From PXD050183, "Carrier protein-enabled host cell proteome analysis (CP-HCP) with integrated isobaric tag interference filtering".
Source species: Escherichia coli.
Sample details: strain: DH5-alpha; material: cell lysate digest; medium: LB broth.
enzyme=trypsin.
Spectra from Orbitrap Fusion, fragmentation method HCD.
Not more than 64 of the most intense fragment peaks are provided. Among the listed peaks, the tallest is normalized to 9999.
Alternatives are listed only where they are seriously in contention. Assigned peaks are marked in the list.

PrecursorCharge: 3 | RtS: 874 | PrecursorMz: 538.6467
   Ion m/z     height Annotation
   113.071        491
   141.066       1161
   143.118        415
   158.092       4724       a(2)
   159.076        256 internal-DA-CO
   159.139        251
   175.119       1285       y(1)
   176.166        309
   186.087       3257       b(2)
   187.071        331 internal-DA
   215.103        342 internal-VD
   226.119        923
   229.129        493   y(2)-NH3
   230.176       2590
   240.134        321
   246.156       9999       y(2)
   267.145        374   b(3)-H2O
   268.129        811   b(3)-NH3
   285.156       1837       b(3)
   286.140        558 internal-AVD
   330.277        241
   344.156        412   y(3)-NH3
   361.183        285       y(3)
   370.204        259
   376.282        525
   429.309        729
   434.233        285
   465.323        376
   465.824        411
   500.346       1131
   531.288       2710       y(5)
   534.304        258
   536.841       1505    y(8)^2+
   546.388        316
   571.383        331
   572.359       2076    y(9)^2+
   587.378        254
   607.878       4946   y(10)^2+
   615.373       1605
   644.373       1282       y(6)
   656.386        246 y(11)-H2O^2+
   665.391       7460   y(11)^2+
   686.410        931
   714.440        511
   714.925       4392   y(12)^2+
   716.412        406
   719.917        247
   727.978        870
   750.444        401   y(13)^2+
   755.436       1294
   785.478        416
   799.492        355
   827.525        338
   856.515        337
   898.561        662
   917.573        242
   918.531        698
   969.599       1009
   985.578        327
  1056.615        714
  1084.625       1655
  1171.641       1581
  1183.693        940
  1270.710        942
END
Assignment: NAVDAAK[+229.1629]ALGIDAR [99%]
Formula: C66[13C]4H121N20[15N]O22; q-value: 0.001; Organism: Escherichia coli; Neutral mass: 1612.918 Da; Order not shown by the fragments: K7-A8, G10-I11